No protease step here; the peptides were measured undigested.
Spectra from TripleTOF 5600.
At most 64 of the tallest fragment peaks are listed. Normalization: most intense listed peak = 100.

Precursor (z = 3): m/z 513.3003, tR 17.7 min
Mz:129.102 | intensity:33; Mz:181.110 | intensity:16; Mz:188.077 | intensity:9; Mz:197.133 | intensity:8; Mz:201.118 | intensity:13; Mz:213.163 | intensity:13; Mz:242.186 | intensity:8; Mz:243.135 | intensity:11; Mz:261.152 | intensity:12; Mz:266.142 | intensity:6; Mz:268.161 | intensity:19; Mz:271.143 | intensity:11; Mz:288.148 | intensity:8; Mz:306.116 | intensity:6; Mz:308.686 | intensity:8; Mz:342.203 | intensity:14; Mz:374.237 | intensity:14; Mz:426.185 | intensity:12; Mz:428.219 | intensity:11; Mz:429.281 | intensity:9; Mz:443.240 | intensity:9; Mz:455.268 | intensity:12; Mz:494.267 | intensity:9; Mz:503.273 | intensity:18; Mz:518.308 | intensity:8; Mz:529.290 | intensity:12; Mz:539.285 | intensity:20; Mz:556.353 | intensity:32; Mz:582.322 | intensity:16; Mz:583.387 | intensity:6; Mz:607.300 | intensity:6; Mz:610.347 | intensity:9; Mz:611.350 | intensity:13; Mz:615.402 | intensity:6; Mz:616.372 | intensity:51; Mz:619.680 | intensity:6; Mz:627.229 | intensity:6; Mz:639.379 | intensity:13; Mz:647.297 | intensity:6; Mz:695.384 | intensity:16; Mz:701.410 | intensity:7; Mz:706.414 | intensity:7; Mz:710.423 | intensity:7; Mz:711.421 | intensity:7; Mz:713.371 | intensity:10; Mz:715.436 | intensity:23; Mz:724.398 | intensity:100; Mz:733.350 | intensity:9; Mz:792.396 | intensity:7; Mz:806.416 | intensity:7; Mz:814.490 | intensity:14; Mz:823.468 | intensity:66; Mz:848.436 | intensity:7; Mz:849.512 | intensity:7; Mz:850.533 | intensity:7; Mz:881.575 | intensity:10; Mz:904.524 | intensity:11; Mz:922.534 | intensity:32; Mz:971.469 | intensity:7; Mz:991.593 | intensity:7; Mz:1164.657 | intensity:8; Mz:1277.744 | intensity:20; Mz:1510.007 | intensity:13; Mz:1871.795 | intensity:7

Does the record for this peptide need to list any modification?
Negative.

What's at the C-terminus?
Asparagine (N).

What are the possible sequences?
KAENIPAVVIEIKN - good, 90%

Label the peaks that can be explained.
213.163: int. VI, 242.186: int. IK, 243.135: y4-H2O 2+, 261.152: y2, 268.161: int. PAV, 308.686: y5 2+, 342.203: int. VIE, 374.237: y3, 426.185: b4-NH3, 428.219: int. AENI, 503.273: y4, 518.308: b10 2+, 539.285: b5-NH3, 616.372: y5, 639.379: b12 2+, 715.436: y6, 724.398: b7, 806.416: b8-NH3, 814.490: y7, 823.468: b8, 904.524: b9-H2O, 922.534: b9, 1164.657: b11, 1277.744: b12

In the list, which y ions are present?
y2, y3, y4, y5, y6 and y7.

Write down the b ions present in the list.
b7, b8, b9, b10, b11 and b12.

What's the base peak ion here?
The signal at m/z 724.398 is annotated b7: the first 7 residues (KAENIPA), charge 1+.